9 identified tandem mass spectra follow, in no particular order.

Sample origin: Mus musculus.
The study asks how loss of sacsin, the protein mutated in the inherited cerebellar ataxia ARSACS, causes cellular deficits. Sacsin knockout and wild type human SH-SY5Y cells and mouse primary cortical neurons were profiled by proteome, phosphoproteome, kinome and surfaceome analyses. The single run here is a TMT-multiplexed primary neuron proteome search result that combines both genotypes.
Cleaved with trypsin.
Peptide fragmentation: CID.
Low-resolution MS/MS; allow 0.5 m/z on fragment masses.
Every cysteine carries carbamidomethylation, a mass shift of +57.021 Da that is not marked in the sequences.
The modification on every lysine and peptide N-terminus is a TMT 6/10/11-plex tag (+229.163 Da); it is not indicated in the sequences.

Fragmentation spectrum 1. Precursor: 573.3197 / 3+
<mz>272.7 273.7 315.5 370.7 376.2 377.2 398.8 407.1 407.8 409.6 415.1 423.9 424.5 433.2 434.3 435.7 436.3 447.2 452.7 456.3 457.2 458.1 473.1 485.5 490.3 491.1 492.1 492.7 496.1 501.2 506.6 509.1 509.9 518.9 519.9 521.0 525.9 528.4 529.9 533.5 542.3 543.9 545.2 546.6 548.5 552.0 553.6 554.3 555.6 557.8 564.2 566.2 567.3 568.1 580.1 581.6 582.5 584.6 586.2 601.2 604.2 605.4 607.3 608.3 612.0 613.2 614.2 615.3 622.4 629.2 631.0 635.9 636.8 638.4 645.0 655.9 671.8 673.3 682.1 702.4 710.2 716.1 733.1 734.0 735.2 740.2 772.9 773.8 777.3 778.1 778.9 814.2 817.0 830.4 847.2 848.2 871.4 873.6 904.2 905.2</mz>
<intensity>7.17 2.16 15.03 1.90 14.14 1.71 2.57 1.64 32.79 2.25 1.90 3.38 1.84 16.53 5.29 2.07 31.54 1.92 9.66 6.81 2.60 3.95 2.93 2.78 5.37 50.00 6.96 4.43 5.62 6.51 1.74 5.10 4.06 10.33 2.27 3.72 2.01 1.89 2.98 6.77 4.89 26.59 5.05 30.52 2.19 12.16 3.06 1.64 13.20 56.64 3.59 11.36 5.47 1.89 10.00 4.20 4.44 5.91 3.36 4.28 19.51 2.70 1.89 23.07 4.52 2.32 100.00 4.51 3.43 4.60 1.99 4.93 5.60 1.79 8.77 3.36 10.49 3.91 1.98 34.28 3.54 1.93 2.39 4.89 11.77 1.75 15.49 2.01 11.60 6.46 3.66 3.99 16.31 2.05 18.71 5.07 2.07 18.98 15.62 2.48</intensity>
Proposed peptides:
1) DEEMIGPILDK	firm
Intensity explained: 41% | Bond coverage: 5 of 10
Peak assignments: 376.2 -> y1; 491.1 -> y2; 604.2 -> y3; 407.8 -> y5++; 871.4 -> y6; 436.3 -> y6++; 847.2 -> b5; 904.2 -> b6; 452.7 -> b6++; 557.8 -> b8++; 614.2 -> b9++; 671.8 -> b10++; 377.2 -> y1 isotope; 605.4 -> y3 isotope; 848.2 -> b5 isotope; 905.2 -> b6 isotope

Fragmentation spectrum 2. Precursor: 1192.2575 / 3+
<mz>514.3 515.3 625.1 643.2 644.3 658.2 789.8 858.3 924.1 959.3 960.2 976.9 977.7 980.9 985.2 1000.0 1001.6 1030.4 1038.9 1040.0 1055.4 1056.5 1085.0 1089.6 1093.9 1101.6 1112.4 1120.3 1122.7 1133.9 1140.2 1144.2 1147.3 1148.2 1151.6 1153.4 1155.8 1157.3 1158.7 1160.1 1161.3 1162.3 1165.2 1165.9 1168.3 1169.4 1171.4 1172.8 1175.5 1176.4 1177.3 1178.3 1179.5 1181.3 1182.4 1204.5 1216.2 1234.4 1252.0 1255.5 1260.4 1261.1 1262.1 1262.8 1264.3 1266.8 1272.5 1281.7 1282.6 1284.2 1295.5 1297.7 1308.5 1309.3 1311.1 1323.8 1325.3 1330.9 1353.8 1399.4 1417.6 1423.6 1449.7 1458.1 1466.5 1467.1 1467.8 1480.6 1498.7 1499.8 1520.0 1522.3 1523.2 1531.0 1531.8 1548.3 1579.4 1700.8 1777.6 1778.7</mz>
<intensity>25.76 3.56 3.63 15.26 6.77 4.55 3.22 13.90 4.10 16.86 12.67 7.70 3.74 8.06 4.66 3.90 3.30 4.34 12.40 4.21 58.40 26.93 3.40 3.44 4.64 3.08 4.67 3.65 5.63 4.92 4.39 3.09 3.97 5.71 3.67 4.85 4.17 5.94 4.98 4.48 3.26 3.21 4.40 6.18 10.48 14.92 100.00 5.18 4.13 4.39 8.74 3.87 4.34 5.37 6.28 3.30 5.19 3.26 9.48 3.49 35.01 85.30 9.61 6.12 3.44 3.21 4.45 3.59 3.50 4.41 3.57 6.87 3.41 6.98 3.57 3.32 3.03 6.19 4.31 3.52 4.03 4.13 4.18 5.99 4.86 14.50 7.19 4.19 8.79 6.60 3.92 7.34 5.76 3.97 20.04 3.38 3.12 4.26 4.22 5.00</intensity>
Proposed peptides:
1) SGGINAETPSGDDFSLSLVDTNLPSEVEPELR	good
Intensity explained: 30% | Bond coverage: 9 of 31
Peak assignments: 514.3 -> y4; 643.2 -> y5; 1055.4 -> y9; 1168.3 -> y10; 1498.7 -> y13; 1423.6 -> y26++; 658.2 -> b5; 858.3 -> b7; 959.3 -> b8; 1038.9 -> b19++; 1467.1 -> b27++; 1480.6 -> y13-H2O; 980.9 -> b18-H2O++ or b18-NH3++; 1260.4 -> y23++ or b23++; 515.3 -> y4 isotope; 644.3 -> y5 isotope; 960.2 -> b8 isotope; 1499.8 -> y13 isotope

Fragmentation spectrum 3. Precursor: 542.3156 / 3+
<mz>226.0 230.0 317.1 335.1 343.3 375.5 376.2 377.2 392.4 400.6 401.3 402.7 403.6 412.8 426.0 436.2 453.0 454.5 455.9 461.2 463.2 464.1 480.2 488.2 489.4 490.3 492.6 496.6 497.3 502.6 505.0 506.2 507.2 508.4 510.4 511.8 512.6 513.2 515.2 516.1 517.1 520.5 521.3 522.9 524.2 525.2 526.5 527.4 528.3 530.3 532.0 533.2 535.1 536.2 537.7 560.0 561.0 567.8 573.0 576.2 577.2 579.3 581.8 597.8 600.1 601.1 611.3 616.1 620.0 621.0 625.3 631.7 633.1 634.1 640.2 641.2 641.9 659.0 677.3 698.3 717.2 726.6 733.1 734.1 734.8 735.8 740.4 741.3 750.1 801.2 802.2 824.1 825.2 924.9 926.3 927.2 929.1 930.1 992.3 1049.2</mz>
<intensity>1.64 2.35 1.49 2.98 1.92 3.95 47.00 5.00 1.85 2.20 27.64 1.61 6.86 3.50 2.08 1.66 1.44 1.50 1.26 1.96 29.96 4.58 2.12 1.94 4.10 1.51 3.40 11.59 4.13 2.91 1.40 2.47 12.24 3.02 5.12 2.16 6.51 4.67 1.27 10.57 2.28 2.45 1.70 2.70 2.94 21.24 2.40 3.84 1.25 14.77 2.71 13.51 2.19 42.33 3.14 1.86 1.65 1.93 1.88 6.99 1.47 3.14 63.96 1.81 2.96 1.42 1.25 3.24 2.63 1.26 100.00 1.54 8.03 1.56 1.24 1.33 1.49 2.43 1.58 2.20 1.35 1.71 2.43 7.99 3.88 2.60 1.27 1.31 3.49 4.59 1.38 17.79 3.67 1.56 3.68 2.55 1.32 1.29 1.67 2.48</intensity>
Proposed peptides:
1) SYVSSAPAGLSK	firm
Intensity explained: 65% | Bond coverage: 6 of 11
Peak assignments: 376.2 -> y1; 463.2 -> y2; 576.2 -> y3; 633.1 -> y4; 801.2 -> y6; 401.3 -> y6++; 579.3 -> b3; 824.1 -> b6; 496.6 -> b8++; 1049.2 -> b9; 525.2 -> b9++; 581.8 -> b10++; 625.3 -> b11++; 516.1 -> b9-H2O++; 536.2 -> prec-H2O+++; 377.2 -> y1 isotope; 464.1 -> y2 isotope; 577.2 -> y3 isotope; 634.1 -> y4 isotope; 802.2 -> y6 isotope; 825.2 -> b6 isotope

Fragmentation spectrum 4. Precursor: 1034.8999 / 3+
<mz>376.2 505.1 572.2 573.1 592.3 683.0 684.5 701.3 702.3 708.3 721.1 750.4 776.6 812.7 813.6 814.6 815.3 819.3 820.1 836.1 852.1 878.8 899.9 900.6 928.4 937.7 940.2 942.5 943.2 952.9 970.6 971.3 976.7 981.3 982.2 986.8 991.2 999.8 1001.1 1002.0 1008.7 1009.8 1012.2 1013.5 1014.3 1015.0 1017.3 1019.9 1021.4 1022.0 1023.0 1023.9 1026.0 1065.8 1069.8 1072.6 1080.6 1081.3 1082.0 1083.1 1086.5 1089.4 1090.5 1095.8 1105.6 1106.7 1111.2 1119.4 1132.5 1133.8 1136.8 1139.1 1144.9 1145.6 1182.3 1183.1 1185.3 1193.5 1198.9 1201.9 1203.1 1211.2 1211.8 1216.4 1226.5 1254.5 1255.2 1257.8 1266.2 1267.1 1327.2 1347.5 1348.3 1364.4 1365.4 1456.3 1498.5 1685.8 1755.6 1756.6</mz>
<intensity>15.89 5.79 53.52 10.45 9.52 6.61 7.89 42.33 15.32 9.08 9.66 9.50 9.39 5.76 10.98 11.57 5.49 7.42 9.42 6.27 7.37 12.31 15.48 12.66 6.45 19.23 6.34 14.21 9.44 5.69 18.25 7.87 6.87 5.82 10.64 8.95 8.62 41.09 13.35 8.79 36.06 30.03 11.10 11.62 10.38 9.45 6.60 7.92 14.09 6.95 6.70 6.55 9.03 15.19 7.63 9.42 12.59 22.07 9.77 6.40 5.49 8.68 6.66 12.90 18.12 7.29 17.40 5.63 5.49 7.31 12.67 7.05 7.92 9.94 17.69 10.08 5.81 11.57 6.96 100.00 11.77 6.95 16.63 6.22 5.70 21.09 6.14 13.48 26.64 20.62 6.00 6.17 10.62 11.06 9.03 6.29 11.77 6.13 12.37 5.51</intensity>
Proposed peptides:
1) ISVNSNNVQSLLDAANQYQIEPVK	good
Intensity explained: 37% | Bond coverage: 8 of 23
Peak assignments: 376.2 -> y1; 572.2 -> y3; 701.3 -> y4; 814.6 -> y5; 942.5 -> y6; 1105.6 -> y7; 1347.5 -> y9; 750.4 -> b12++; 1755.6 -> b15; 878.8 -> b15++; 999.8 -> b17++; 1081.3 -> b18++; 1145.6 -> b19++; 1201.9 -> b20++; 1266.2 -> b21++; 1364.4 -> b23++; 1254.5 -> b10-H2O; 573.1 -> y3 isotope; 702.3 -> y4 isotope; 1106.7 -> y7 isotope; 1756.6 -> b15 isotope

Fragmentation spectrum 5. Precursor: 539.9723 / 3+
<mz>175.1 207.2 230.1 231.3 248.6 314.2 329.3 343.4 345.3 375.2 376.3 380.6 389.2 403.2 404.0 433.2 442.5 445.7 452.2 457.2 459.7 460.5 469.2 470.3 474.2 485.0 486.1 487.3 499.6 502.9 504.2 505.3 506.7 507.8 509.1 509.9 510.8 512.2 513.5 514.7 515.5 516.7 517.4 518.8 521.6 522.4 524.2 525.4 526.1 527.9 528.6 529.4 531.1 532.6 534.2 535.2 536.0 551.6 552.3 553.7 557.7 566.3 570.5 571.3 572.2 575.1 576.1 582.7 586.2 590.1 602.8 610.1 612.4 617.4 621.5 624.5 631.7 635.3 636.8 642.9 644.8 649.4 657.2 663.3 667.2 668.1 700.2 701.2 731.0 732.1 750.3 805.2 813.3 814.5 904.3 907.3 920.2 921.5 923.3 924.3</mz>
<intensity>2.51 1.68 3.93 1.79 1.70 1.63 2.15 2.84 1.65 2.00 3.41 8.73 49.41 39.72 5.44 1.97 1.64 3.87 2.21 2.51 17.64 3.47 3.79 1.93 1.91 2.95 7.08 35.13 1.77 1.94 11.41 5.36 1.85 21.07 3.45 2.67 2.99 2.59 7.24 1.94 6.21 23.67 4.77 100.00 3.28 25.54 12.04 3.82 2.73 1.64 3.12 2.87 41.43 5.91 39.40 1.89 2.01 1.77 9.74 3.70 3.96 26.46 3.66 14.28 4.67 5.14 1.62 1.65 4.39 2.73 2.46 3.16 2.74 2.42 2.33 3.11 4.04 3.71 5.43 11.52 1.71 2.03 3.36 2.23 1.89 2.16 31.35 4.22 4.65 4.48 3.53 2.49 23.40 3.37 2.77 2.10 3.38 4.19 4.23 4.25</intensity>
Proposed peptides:
1) VQNPHLNVPSQR	firm
Intensity explained: 39% | Bond coverage: 8 of 11
Peak assignments: 175.1 -> y1; 487.3 -> y4; 586.2 -> y5; 700.2 -> y6; 813.3 -> y7; 524.2 -> y9++; 329.3 -> b1; 457.2 -> b2; 571.3 -> b3; 403.2 -> b5++; 459.7 -> b6++; 516.7 -> b7++; 566.3 -> b8++; 507.8 -> b7-H2O++; 534.2 -> prec-H2O+++; 572.2 -> b3 isotope; 701.2 -> y6 isotope; 814.5 -> y7 isotope

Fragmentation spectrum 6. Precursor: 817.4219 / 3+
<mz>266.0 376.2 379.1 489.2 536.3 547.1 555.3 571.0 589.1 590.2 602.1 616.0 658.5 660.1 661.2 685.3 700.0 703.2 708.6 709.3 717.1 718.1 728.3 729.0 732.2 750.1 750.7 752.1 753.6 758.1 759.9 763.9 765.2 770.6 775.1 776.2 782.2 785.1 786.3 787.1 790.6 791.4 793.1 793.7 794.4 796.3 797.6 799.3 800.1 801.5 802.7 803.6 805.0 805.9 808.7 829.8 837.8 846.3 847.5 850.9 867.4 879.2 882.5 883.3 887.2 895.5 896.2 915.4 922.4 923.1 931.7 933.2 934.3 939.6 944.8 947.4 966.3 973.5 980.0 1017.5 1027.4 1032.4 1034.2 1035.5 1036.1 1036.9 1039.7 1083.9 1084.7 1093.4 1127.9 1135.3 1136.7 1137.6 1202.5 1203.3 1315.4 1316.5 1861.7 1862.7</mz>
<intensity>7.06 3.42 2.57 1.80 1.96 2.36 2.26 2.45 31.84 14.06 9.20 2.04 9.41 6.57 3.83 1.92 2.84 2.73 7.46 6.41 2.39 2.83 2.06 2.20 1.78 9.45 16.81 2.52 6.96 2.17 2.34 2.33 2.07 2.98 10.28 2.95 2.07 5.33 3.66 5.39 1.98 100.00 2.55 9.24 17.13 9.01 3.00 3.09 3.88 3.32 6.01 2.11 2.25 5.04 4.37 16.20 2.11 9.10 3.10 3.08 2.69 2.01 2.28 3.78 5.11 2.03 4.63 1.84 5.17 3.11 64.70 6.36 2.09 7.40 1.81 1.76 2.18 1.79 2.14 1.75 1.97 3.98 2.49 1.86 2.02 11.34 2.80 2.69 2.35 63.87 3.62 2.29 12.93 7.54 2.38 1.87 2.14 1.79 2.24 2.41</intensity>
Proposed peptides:
1) ADSLTLDSGLLTTSADAPLLSC	good
Intensity explained: 48% | Bond coverage: 12 of 21
Peak assignments: 266.0 -> y2; 589.1 -> y5; 660.1 -> y6; 775.1 -> y7; 846.3 -> y8; 933.2 -> y9; 1135.3 -> y11; 1032.4 -> b8; 1202.5 -> b10; 602.1 -> b10++; 658.5 -> b11++; 931.7 -> b17++; 980.0 -> b18++; 1036.9 -> b19++; 1093.4 -> b20++; 1136.7 -> b21++; 793.7 -> b14-H2O++; 922.4 -> b17-H2O++; 1083.9 -> b20-H2O++; 750.7 -> b13-H2O++ or b13-NH3++; 829.8 -> b15-H2O++ or b15-NH3++; 590.2 -> y5 isotope; 776.2 -> y7 isotope; 847.5 -> y8 isotope; 934.3 -> y9 isotope; 1203.3 -> b10 isotope

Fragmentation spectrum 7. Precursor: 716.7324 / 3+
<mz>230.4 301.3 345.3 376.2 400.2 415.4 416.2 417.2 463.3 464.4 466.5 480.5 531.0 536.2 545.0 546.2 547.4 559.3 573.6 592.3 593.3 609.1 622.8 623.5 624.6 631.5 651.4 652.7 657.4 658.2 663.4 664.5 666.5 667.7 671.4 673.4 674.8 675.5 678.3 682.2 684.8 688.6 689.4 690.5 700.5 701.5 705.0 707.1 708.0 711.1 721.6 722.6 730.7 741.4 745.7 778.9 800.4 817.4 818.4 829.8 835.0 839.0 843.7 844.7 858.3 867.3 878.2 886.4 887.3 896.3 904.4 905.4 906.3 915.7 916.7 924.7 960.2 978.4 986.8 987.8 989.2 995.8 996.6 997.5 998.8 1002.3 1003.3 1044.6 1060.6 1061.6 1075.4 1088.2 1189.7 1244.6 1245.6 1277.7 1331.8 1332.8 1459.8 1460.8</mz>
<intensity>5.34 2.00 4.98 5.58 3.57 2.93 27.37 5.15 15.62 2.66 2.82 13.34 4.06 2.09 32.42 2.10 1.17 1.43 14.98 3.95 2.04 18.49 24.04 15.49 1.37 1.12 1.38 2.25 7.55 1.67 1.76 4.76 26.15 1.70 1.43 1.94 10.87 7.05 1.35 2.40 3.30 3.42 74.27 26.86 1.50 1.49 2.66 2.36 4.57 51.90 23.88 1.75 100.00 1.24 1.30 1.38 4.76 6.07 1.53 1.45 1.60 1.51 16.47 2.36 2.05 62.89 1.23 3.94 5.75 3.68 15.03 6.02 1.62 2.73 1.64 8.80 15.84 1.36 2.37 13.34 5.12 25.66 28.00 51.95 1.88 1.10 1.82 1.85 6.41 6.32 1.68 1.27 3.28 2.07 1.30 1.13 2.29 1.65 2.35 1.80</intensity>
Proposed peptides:
1) ADGKEEGVSQPESK	firm
Intensity explained: 66% | Bond coverage: 11 of 13
Peak assignments: 376.2 -> y1; 463.3 -> y2; 592.3 -> y3; 689.4 -> y4; 345.3 -> y4++; 817.4 -> y5; 904.4 -> y6; 1060.6 -> y8; 531.0 -> y8++; 1189.7 -> y9; 867.3 -> y12++; 924.7 -> y13++; 416.2 -> b2; 480.5 -> b5++; 545.0 -> b6++; 573.6 -> b7++; 1244.6 -> b8; 622.8 -> b8++; 1331.8 -> b9; 666.5 -> b9++; 1459.8 -> b10; 730.7 -> b10++; 843.7 -> b12++; 800.4 -> y5-NH3; 886.4 -> y6-H2O; 657.4 -> b9-H2O++; 721.6 -> b10-H2O++; 711.1 -> prec-H2O+++; 417.2 -> b2 isotope; 464.4 -> y2 isotope; 593.3 -> y3 isotope; 690.5 -> y4 isotope; 818.4 -> y5 isotope; 905.4 -> y6 isotope; 1245.6 -> b8 isotope; 1332.8 -> b9 isotope; 1460.8 -> b10 isotope

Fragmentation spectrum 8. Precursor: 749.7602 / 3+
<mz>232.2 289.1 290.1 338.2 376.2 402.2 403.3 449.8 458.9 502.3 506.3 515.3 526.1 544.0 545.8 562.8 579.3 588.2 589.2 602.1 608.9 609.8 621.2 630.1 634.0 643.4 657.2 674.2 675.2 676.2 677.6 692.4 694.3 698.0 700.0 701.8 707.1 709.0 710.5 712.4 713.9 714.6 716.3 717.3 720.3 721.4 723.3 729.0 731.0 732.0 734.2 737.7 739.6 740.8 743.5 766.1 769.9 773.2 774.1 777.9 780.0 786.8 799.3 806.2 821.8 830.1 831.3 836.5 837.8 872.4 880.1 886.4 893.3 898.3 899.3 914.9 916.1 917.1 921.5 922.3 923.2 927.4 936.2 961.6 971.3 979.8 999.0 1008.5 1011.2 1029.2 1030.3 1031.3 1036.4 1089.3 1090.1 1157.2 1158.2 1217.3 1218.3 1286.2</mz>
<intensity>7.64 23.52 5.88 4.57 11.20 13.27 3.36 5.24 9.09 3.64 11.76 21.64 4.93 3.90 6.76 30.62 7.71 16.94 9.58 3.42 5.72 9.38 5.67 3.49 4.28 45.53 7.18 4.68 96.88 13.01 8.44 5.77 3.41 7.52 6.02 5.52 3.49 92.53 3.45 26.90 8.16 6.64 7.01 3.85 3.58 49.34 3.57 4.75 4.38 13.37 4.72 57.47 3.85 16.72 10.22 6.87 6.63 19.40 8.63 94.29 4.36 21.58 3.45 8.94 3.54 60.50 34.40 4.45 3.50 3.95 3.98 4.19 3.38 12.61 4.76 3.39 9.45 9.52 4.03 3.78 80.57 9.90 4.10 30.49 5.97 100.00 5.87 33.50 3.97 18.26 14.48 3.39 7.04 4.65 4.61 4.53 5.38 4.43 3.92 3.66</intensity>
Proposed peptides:
1) SILNAAVLIDDSMPTTK	firm
Intensity explained: 29% | Bond coverage: 4 of 16
Peak assignments: 376.2 -> y1; 1008.5 -> y7; 506.3 -> b8++; 721.4 -> b12++; 609.8 -> y9-H2O++; 710.5 -> b5-H2O; 712.4 -> b12-H2O++; 777.9 -> b13-H2O++; 927.4 -> b16-H2O++; 289.1 -> a1; 402.2 -> a2; 515.3 -> a3; 675.2 -> y10++ or y4; 786.8 -> b13++ or y13-H2O++

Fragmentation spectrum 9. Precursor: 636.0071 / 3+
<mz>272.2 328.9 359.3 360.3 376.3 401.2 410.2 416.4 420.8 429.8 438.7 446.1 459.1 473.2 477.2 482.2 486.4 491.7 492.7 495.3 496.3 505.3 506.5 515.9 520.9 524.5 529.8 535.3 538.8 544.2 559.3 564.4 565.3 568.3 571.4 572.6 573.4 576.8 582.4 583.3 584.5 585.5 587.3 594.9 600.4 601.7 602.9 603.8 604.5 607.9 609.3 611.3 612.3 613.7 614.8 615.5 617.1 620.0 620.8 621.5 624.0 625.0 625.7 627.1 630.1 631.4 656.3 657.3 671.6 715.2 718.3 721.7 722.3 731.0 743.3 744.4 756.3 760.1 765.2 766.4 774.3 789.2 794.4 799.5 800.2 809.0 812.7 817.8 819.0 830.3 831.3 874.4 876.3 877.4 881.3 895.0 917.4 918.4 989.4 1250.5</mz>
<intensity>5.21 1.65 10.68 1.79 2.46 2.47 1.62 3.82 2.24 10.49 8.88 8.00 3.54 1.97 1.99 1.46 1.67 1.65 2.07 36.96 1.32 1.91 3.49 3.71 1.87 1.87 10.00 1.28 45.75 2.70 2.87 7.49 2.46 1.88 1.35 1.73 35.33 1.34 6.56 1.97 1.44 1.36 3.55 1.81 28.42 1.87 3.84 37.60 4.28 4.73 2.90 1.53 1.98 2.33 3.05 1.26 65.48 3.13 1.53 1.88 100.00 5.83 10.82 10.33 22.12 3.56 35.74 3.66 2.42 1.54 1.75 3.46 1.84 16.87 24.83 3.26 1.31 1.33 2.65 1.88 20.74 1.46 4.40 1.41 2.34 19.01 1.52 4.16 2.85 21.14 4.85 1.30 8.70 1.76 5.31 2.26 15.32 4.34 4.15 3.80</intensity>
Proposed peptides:
1) SVSGASTGLSSSPLSSPR	firm
Intensity explained: 59% | Bond coverage: 11 of 17
Peak assignments: 272.2 -> y2; 359.3 -> y3; 446.1 -> y4; 559.3 -> y5; 656.3 -> y6; 743.3 -> y7; 830.3 -> y8; 917.4 -> y9; 459.1 -> y9++; 544.2 -> y11++; 631.4 -> b5; 876.3 -> b8; 438.7 -> b8++; 989.4 -> b9; 495.3 -> b9++; 538.8 -> b10++; 582.4 -> b11++; 1250.5 -> b12; 625.7 -> b12++; 731.0 -> b14++; 774.3 -> b15++; 817.8 -> b16++; 529.8 -> b10-H2O++; 573.4 -> b11-H2O++; 617.1 -> b12-H2O++; 809.0 -> b16-H2O++; 630.1 -> prec-H2O+++; 360.3 -> y3 isotope; 657.3 -> y6 isotope; 744.4 -> y7 isotope; 831.3 -> y8 isotope; 877.4 -> b8 isotope; 918.4 -> y9 isotope